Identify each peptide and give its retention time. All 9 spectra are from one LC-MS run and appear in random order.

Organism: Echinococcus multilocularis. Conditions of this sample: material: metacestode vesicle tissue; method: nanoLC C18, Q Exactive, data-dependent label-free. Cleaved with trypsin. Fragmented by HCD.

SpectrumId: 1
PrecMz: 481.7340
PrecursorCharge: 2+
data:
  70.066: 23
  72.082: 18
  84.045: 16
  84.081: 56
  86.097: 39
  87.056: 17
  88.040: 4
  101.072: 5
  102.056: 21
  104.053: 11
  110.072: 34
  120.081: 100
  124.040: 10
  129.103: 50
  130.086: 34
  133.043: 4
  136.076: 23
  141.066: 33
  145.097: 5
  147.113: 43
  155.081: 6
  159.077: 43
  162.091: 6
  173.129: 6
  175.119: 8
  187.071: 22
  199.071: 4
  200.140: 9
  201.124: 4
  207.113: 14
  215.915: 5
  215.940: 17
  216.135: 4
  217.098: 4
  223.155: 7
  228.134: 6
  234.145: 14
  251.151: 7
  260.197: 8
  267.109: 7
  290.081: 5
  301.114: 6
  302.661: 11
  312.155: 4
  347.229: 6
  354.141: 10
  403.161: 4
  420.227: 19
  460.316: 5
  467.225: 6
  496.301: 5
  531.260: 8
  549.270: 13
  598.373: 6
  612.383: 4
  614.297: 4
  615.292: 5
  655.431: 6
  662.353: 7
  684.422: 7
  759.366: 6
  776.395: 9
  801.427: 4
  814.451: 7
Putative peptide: GENLEC(+57.02)LK
Match confidence: high
Peak labels: 147.113 y1 | 260.197 y2 | 420.227 y3 | 549.270 y4 | 662.353 y5 | 776.395 y6 | 187.071 b2 | 301.114 b3 | 129.103 y1-H2O | 130.086 y1-NH3 | 531.260 y4-H2O | 759.366 y6-NH3 | 159.077 a2 | 84.045 E-H2O immonium | 84.081 K-NH3 immonium | 86.097 L/I immonium | 87.056 N immonium | 102.056 E immonium | 133.043 C(cam) immonium
RT: 19.9 min

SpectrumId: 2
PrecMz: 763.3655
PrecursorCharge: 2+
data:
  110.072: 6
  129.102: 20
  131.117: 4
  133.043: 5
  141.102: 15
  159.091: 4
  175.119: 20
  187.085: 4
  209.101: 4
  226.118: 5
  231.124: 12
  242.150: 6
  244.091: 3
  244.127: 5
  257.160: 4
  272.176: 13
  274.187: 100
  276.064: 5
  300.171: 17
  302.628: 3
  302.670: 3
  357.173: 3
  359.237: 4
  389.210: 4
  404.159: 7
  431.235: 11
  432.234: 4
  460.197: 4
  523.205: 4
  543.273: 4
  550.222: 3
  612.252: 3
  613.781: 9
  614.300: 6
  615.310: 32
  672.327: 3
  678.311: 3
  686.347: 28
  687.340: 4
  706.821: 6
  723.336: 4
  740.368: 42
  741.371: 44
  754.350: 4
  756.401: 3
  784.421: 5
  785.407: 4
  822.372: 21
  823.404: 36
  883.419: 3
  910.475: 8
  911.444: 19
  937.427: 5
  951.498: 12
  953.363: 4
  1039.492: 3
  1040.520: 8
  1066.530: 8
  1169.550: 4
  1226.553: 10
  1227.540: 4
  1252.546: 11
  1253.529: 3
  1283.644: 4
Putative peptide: LWC(+57.02)DKHAPEDVR
Match confidence: high
Peak labels: 175.119 y1 | 274.187 y2 | 389.210 y3 | 615.310 y5 | 686.347 y6 | 823.404 y7 | 951.498 y8 | 1066.530 y9 | 1226.553 y10 | 613.781 y10++ | 706.821 y11++ | 300.171 b2 | 460.197 b3 | 1252.546 b10 | 257.160 y2-NH3 | 822.372 b6-H2O | 272.176 a2 | 754.350 precursor-H2O++ | 209.101 int. HA | 244.127 int. DK | 276.064 int. C(+57.02)D | 404.159 int. C(+57.02)DK | 110.072 H immonium | 133.043 C(cam) immonium | 159.091 W immonium
RT: 19.0 min

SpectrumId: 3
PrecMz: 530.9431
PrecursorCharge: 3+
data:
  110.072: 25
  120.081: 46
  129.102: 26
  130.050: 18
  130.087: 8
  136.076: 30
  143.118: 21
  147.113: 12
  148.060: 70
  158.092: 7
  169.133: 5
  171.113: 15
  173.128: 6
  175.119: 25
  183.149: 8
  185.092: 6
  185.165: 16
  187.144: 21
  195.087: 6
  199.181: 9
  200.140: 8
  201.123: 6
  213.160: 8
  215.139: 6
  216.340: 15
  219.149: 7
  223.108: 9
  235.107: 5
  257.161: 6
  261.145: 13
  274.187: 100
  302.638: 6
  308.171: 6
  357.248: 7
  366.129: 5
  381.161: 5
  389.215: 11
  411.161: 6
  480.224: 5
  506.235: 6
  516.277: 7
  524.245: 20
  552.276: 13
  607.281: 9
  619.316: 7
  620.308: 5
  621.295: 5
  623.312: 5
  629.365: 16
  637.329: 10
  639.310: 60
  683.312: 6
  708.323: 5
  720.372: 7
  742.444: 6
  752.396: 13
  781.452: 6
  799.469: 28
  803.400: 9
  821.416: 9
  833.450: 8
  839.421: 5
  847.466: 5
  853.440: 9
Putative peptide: LGHTDITTISYDVR
Match confidence: high
Peak labels: 175.119 y1 | 274.187 y2 | 389.215 y3 | 552.276 y4 | 639.310 y5 | 752.396 y6 | 853.440 y7 | 171.113 b2 | 308.171 b3 | 524.245 b5 | 637.329 b6 | 839.421 b8 | 158.092 y1-NH3 | 257.161 y2-NH3 | 621.295 y5-H2O | 506.235 b5-H2O | 619.316 b6-H2O | 720.372 b7-H2O | 821.416 b8-H2O | 143.118 a2 | 173.128 int. IS-CO | 187.144 int. IT-CO | 195.087 int. GH | 201.123 int. IS | 215.139 int. IT | 366.129 int. SYD | 411.161 int. GHTD | 110.072 H immonium | 136.076 Y immonium
RT: 27.9 min

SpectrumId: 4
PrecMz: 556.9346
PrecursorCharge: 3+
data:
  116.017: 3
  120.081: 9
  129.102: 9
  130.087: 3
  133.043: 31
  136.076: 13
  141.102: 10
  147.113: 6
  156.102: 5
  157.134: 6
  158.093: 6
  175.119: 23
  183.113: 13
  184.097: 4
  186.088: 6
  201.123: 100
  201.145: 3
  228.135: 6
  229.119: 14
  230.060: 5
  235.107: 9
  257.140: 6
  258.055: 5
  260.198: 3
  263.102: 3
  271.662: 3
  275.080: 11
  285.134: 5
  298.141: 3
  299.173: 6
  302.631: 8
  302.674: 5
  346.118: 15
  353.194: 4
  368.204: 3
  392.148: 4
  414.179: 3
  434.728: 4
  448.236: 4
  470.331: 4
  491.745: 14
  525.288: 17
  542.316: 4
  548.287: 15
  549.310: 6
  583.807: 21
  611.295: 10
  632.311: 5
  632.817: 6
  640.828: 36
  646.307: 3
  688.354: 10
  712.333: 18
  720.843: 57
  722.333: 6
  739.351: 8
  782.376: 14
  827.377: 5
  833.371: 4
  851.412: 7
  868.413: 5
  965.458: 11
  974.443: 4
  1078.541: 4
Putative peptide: DLC(+57.02)NALNYYPNRR
Match confidence: high
Peak labels: 175.119 y1 | 542.316 y4 | 271.662 y4++ | 353.194 y5++ | 434.728 y6++ | 491.745 y7++ | 548.287 y8++ | 583.807 y9++ | 640.828 y10++ | 720.843 y11++ | 229.119 b2 | 158.093 y1-NH3 | 525.288 y4-NH3 | 688.354 y5-NH3 | 851.412 y6-NH3 | 965.458 y7-NH3 | 1078.541 y8-NH3 | 632.311 y10-NH3++ | 712.333 y11-NH3++ | 201.123 a2 | 186.088 int. NA | 228.135 int. LN | 275.080 int. C(+57.02)N | 299.173 int. NAL | 346.118 int. C(+57.02)NA | 368.204 int. PNR | 133.043 C(cam) immonium | 136.076 Y immonium | 632.817 y10-NH3++ isotope
RT: 28.5 min

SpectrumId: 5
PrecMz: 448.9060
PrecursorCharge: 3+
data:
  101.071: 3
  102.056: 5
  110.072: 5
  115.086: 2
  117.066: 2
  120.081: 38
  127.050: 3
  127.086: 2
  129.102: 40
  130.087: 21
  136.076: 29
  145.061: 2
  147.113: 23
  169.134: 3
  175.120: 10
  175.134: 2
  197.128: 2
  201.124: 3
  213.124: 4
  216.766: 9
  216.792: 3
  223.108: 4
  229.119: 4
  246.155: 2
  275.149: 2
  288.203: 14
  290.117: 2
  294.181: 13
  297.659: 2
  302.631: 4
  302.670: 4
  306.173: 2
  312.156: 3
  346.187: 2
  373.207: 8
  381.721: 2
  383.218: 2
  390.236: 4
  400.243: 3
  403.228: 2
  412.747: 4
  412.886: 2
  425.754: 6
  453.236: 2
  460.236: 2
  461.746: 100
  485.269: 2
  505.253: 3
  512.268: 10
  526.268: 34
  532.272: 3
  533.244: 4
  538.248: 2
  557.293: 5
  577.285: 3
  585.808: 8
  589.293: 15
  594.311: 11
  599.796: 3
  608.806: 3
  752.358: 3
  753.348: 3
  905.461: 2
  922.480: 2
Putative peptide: SRRPNPVDEFK
Match confidence: high
Peak labels: 147.113 y1 | 294.181 y2 | 538.248 y4 | 400.243 b3 | 306.173 b5++ | 922.480 b8 | 461.746 b8++ | 526.268 b9++ | 599.796 b10++ | 129.102 y1-H2O | 130.087 y1-NH3 | 383.218 b3-NH3 | 594.311 b5-NH3 | 297.659 b5-NH3++ | 346.187 b6-NH3++ | 905.461 b8-NH3 | 453.236 b8-NH3++ | 169.134 int. PV-CO | 197.128 int. PV | 312.156 int. PVD | 102.056 E immonium | 120.081 F immonium
Probable co-eluting peptide: GSYGEDLR [z=2] - 145.061 b2 | 175.120 y1 | 288.203 y2 | 403.228 y3 | 532.272 y4 | 589.293 y5 | 752.358 y6
RT: 17.8 min

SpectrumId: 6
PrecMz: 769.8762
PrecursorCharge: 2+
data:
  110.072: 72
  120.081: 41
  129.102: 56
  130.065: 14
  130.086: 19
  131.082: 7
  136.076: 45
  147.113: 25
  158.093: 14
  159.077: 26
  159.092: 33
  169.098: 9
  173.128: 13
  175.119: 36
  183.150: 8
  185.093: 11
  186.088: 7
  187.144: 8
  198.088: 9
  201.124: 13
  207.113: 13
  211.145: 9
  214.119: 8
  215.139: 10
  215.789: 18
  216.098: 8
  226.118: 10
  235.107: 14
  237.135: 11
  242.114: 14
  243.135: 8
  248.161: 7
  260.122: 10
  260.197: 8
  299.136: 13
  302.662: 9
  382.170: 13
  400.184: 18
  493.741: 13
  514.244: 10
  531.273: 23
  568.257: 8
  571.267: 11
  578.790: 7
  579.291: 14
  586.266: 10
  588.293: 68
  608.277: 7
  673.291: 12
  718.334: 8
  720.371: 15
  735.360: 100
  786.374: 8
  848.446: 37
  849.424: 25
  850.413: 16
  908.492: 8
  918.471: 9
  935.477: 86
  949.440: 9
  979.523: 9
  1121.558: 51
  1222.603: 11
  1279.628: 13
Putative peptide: TGTGTWSIFGPQMR
Match confidence: high
Peak labels: 175.119 y1 | 531.273 y4 | 588.293 y5 | 735.360 y6 | 848.446 y7 | 935.477 y8 | 1121.558 y9 | 1222.603 y10 | 1279.628 y11 | 159.077 b2 | 260.122 b3 | 158.093 y1-NH3 | 514.244 y4-NH3 | 571.267 y5-NH3 | 718.334 y6-NH3 | 242.114 b3-H2O | 299.136 b4-H2O | 400.184 b5-H2O | 586.266 b6-H2O | 673.291 b7-H2O | 786.374 b8-H2O | 131.082 a2 | 173.128 int. SI-CO | 198.088 int. GTG-H2O | 201.124 int. SI | 216.098 int. GTG | 226.118 int. PQ | 120.081 F immonium | 159.092 W immonium
RT: 37.6 min

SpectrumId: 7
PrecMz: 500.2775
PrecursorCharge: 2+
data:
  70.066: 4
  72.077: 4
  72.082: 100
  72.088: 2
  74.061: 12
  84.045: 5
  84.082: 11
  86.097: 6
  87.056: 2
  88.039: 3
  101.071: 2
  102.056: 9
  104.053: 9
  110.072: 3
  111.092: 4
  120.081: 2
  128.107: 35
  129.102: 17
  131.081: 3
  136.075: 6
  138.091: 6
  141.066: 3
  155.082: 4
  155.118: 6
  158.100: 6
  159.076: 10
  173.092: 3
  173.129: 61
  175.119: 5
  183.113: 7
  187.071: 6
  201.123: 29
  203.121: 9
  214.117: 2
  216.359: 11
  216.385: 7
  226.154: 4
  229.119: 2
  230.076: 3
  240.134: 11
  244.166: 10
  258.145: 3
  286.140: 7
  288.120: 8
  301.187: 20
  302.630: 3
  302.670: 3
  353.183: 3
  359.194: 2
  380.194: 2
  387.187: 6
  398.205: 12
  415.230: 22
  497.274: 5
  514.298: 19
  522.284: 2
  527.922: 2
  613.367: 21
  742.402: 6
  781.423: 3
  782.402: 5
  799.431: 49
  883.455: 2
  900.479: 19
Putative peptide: VTGEVVNGPK
Match confidence: high
Peak labels: 244.166 y2 | 301.187 y3 | 415.230 y4 | 514.298 y5 | 613.367 y6 | 799.431 y8 | 900.479 y9 | 201.123 b2 | 258.145 b3 | 387.187 b4 | 129.102 y1-H2O | 226.154 y2-H2O | 398.205 y4-NH3 | 497.274 y5-NH3 | 781.423 y8-H2O | 782.402 y8-NH3 | 883.455 y9-NH3 | 183.113 b2-H2O | 240.134 b3-H2O | 173.129 a2 | 359.194 a4 | 131.081 int. TG-CO | 141.066 int. TG-H2O | 155.082 int. GP | 159.076 int. TG | 187.071 int. GE | 214.117 int. VN | 229.119 int. EV | 286.140 int. GEV | 288.120 int. TGE | 70.066 P immonium | 72.082 V immonium | 74.061 T immonium | 84.045 E-H2O immonium | 84.082 K-NH3 immonium | 87.056 N immonium | 102.056 E immonium
RT: 16.1 min

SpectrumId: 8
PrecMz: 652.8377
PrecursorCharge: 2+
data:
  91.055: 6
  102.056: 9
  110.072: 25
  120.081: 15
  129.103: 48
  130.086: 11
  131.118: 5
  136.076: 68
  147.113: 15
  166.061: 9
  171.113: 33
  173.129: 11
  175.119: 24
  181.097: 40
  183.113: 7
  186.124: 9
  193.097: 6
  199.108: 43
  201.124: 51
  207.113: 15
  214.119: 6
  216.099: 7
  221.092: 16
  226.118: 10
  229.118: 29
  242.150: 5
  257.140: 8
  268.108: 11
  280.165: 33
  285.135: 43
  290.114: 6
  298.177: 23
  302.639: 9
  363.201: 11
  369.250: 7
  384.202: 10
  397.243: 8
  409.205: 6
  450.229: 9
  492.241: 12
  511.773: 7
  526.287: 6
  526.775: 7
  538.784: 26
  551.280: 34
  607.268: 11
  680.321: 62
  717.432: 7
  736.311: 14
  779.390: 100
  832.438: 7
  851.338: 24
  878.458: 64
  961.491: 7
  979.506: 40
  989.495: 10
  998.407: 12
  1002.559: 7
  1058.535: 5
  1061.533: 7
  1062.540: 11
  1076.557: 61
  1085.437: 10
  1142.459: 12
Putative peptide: VEPTVVETSTSR
Match confidence: high
Peak labels: 175.119 y1 | 363.201 y3 | 450.229 y4 | 551.280 y5 | 680.321 y6 | 779.390 y7 | 878.458 y8 | 979.506 y9 | 1076.557 y10 | 538.784 y10++ | 229.118 b2 | 526.287 b5 | 961.491 y9-H2O | 409.205 b4-H2O | 201.124 a2 | 298.177 a3 | 171.113 int. PT-CO | 181.097 int. PT-H2O | 199.108 int. PT | 397.243 int. PTVV | 102.056 E immonium
Probable co-eluting peptide: YGSFDEDETSR [z=2] - 221.092 b2 | 492.241 y4 | 607.268 y5 | 736.311 y6 | 851.338 y7 | 998.407 y8 | 1085.437 y9 | 1142.459 y10
RT: 19.6 min

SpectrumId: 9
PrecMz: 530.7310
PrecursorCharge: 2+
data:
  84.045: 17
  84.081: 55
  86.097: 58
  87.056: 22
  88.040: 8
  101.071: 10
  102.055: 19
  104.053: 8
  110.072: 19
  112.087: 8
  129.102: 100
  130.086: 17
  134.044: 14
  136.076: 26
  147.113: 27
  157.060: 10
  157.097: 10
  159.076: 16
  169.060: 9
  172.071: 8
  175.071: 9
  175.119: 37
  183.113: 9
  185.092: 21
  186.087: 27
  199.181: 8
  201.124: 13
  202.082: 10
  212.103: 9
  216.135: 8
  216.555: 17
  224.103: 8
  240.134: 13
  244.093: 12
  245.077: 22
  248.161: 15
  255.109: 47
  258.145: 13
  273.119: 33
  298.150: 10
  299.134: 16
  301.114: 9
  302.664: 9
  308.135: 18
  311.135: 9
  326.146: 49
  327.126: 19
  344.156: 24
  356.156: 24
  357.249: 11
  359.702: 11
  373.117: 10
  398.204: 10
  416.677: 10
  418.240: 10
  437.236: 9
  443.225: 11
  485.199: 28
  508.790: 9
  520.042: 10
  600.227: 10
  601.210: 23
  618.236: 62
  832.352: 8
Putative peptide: ANSAVPSGNED
Match confidence: high
Peak labels: 134.044 y1 | 618.236 y6 | 186.087 b2 | 273.119 b3 | 344.156 b4 | 443.225 b5 | 245.077 y2-H2O | 600.227 y6-H2O | 601.210 y6-NH3 | 169.060 b2-NH3 | 255.109 b3-H2O | 326.146 b4-H2O | 327.126 b4-NH3 | 240.134 int. SAV-H2O | 258.145 int. SAV | 301.114 int. GNE | 356.156 int. PSGN | 485.199 int. PSGNE | 84.045 E-H2O immonium | 87.056 N immonium | 88.040 D immonium | 102.055 E immonium
RT: 15.3 min